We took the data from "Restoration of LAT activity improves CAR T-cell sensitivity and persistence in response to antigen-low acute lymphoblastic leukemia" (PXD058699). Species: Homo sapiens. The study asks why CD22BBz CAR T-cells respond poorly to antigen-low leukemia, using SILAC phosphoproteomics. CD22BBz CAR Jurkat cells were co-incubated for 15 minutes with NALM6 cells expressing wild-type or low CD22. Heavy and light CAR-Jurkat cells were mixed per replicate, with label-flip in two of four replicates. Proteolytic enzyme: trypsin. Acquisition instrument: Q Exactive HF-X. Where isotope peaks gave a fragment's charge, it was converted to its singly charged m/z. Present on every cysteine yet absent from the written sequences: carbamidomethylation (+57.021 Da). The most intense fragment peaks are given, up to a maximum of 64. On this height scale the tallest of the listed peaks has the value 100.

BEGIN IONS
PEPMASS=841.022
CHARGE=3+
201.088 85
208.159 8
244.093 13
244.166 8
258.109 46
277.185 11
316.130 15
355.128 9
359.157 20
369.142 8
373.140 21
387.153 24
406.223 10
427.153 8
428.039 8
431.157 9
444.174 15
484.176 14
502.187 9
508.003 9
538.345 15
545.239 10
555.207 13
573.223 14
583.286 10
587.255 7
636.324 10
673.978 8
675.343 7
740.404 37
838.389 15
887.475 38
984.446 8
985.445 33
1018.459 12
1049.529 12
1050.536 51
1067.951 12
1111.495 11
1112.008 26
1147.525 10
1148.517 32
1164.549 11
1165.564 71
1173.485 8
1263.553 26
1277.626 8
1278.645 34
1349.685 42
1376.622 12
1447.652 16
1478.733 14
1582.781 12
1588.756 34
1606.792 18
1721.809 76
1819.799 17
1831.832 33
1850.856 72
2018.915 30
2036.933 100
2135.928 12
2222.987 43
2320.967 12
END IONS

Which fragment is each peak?
* 2036.933 = y17-H3PO4
* 201.088 = b2
* 1721.809 = y15-H3PO4
* 1850.856 = y16-H3PO4
* 1165.564 = y10-H3PO4
* 1050.536 = y9-H3PO4
* 258.109 = b3
* 2222.987 = y19-H3PO4
* 1349.685 = y12-H3PO4
* 887.475 = y8-H3PO4
* 740.404 = y7-H3PO4
* 1278.645 = y11-H3PO4
* 985.445 = y8
* 1148.517 = y9
* 1112.008 = y19-H3PO4++
* 1263.553 = y10
* 387.153 = b4
* 359.157 = a4
* 1606.792 = y14-H3PO4
* 1819.799 = y15
* 1447.652 = y12
* 838.389 = y7
* 316.130 = internal-EW
* 538.345 = y5-H3PO4
* 444.174 = internal-DQEA
* 573.223 = b5
* 1478.733 = y13-H3PO4
* 244.093 = y4-NH3++
* 1067.951 = y17++
* 1376.622 = y11
* 2320.967 = y19
* 277.185 = y3-H3PO4
* 583.286 = y10-H3PO4++
* 545.239 = a5
* 406.223 = y4-H3PO4
* 636.324 = y5
* 431.157 = internal-WED
* 208.159 = y2
* 369.142 = b4-H2O
* 675.343 = y12-H3PO4++

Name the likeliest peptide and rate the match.
- AEGEWEDQEALDYFSDK(+4.03)ES(+79.97)GK(+4.03) - 99%

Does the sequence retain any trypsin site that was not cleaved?
It has none.

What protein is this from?
Bcl-2-associated transcription factor 1 (BCLAF1, Q9NYF8), residues 371 to 391.